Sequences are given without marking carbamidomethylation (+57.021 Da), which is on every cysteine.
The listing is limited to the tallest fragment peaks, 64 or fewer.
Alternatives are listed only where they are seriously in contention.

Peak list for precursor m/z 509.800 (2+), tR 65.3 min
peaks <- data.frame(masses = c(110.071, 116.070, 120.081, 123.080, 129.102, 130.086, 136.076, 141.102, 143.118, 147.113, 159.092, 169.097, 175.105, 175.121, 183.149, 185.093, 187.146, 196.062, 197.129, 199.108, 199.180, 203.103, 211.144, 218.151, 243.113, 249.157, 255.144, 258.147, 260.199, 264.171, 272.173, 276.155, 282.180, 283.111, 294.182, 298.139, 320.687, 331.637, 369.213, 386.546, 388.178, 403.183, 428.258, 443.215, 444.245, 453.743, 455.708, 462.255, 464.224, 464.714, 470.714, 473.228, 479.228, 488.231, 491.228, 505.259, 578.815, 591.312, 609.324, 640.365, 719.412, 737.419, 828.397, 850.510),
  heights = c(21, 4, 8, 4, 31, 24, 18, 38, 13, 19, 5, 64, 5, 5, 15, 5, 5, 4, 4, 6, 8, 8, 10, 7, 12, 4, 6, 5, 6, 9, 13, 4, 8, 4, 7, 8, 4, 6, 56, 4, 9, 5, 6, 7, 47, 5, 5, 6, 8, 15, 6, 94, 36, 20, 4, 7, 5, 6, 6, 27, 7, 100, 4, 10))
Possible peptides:
#1 APLPPVPAEK [99%]
Modified residues: none | Formula: C48H79N11O13 | Monoisotopic mass: 1017.5859 Da | Bonds covered: 6 of 9 | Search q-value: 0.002 | Source protein: Ankyrin repeat domain-containing protein 11 (Ankrd11, E9Q4F7)
Labelled peaks:
y(1) +K	147.113
y(2) +E	276.155
y(4) +PA	444.245
y(6) +PV	640.365
y(6)++	320.687
y(7) +P	737.419
y(7)++	369.213
y(8) +L	850.510
b(2) +AP	169.097
b(3) +L	282.180
y(1)-H2O	129.102
y(1)-NH3	130.086
y(2)-H2O	258.147
y(7)-H2O	719.412
b(3)-H2O	264.171
a(2)	141.102
int PL-CO	183.149
int PV	197.129
int PL	211.144
int PPV	294.182
int PAE	298.139
int PPVPAE	591.312

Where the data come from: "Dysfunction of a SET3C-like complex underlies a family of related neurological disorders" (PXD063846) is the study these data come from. organism=Mus musculus. Digestion protease: trypsin. Fragmentation was done with HCD.